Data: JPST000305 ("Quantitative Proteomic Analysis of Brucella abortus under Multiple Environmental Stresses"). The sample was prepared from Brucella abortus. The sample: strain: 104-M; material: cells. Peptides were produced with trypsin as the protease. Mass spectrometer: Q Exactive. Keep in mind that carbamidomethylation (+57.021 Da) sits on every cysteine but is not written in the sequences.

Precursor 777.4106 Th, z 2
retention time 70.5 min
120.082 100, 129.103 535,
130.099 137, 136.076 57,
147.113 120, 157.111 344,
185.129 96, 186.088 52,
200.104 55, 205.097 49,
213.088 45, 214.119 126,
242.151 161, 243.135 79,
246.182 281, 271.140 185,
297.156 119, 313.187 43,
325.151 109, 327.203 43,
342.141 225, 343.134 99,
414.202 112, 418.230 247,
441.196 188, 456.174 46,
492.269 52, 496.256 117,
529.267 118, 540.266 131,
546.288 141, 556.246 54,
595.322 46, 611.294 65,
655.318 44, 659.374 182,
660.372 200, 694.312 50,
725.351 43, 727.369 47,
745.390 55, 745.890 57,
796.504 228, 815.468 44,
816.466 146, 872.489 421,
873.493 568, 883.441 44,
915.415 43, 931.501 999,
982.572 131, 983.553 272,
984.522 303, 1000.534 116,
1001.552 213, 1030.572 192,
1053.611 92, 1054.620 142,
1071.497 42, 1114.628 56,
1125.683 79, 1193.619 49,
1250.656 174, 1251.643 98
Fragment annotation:
y8 931.501
y9 1030.572
y11 1250.656
b2 205.097
F immonium 120.082
Y immonium 136.076
Sequence: FGVGYVPFENLVGR (90%)
Explained intensity: 17%; From protein: Signal peptidase I (BruAb1_0677, Q57E82); Location: 203-216; Taxon: Brucella abortus